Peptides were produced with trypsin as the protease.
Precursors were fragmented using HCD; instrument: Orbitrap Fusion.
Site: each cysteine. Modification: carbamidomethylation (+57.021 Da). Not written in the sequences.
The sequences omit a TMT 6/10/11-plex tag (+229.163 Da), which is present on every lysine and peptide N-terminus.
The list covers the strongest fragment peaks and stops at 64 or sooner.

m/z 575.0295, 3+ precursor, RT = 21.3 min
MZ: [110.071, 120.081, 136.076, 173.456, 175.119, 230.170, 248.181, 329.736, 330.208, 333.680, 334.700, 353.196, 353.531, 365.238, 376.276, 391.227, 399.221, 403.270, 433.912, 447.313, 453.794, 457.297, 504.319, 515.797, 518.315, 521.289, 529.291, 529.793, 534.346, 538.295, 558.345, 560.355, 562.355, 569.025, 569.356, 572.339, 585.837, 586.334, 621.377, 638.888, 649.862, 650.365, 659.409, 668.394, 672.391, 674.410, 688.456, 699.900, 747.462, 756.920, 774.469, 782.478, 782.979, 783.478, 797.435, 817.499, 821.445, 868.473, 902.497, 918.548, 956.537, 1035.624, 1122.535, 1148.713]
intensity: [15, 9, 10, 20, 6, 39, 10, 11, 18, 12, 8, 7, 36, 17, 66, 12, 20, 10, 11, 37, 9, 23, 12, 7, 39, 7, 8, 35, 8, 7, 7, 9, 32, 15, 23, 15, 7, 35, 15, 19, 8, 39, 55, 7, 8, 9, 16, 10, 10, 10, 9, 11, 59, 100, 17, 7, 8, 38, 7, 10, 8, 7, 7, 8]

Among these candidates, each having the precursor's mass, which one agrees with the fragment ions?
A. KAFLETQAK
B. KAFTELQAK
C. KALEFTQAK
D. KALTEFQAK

The peptide is KAFTELQAK (B). Counting the matched b and y ions gives 8 for A, 13 for B, 6 for C and 6 for D.

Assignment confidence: 0.99
Assigned peaks: 376.28: y1+; 518.32: b5++; 230.17: intact tag; 447.31: y2+; 569.36: parent-NH3+++; 638.89: b7++; 688.46: y4+; 569.03: parent-H2O+++; 329.74: b2++; 403.27: b3++; 918.55: y6+; 674.41: b8++; 453.79: b4++; 120.08: imm F; 1148.71: b6+; 817.50: y5+; 558.35: y3-NH3+; 1035.62: b5+